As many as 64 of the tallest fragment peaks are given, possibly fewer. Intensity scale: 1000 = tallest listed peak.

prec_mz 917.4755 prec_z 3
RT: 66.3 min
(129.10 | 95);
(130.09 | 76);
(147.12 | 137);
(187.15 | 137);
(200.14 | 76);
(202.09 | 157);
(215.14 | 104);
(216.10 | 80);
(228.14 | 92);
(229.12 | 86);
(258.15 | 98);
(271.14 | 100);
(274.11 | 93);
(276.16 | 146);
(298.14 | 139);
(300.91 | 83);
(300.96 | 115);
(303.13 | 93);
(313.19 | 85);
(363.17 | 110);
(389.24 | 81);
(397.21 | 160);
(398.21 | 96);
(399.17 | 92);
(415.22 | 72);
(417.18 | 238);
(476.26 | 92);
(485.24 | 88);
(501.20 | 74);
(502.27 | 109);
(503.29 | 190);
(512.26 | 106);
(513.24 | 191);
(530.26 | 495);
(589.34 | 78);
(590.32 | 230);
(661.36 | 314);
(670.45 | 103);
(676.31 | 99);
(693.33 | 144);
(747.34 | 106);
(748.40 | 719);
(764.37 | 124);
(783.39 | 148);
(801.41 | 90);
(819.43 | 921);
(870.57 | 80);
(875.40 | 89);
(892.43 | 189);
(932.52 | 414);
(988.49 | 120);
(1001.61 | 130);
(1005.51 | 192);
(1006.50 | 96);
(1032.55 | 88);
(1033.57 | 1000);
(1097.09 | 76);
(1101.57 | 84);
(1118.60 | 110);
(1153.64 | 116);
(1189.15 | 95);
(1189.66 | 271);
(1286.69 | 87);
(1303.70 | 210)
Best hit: SNTNIYAQLIDDVNGVTLASASNIEK (0.90)
PTMs: none
Monoisotopic mass: 2749.3770 Da
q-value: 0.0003
Protein match: Large ribosomal subunit protein uL18 (rplR, A0A1D2LJI8)
Location: 36-61
Protein's organism: Brochothrix thermosphacta
Neutral mass: 2749.405 Da
Identified fragments:
(129.10 | 95) [y1-H2O];
(130.09 | 76) [y1-NH3];
(147.12 | 137) [y1];
(187.15 | 137) [internal TL-CO];
(200.14 | 76) [internal NI-CO];
(202.09 | 157) [b2];
(215.14 | 104) [internal TL];
(216.10 | 80) [internal NT];
(228.14 | 92) [internal NI];
(229.12 | 86) [internal ID];
(258.15 | 98) [y2-H2O];
(271.14 | 100) [internal VNG];
(274.11 | 93) [unknown];
(276.16 | 146) [y2];
(298.14 | 139) [unknown];
(300.91 | 83) [unknown];
(300.96 | 115) [unknown];
(303.13 | 93) [b3];
(313.19 | 85) [internal AQL];
(363.17 | 110) [internal YAQ];
(389.24 | 81) [y3];
(397.21 | 160) [unknown];
(398.21 | 96) [unknown];
(399.17 | 92) [b4-H2O];
(415.22 | 72) [unknown];
(417.18 | 238) [b4];
(476.26 | 92) [internal IYAQ];
(485.24 | 88) [unknown];
(501.20 | 74) [unknown];
(502.27 | 109) [a5];
(503.29 | 190) [y4];
(512.26 | 106) [b5-H2O];
(513.24 | 191) [b5-NH3];
(530.26 | 495) [b5];
(589.34 | 78) [unknown];
(590.32 | 230) [y5];
(661.36 | 314) [y6];
(670.45 | 103) [unknown];
(676.31 | 99) [b6-NH3];
(693.33 | 144) [b6];
(747.34 | 106) [b7-NH3];
(748.40 | 719) [y7];
(764.37 | 124) [b7];
(783.39 | 148) [unknown];
(801.41 | 90) [unknown];
(819.43 | 921) [y8];
(870.57 | 80) [unknown];
(875.40 | 89) [b8-NH3];
(892.43 | 189) [b8];
(932.52 | 414) [y9];
(988.49 | 120) [b9-NH3];
(1001.61 | 130) [unknown];
(1005.51 | 192) [b9];
(1006.50 | 96) [unknown];
(1032.55 | 88) [unknown];
(1033.57 | 1000) [y10];
(1097.09 | 76) [unknown];
(1101.57 | 84) [b10-NH3];
(1118.60 | 110) [b10];
(1153.64 | 116) [unknown];
(1189.15 | 95) [unknown];
(1189.66 | 271) [y12];
(1286.69 | 87) [unknown];
(1303.70 | 210) [y13]

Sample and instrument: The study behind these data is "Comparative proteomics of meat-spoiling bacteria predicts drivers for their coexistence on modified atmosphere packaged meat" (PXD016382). Conditions of this sample: material: bacterial cells; medium: meat simulation medium; time: exponential growth phase. enzyme=trypsin. MS/MS on Q Exactive HF-X, fragmentation by HCD.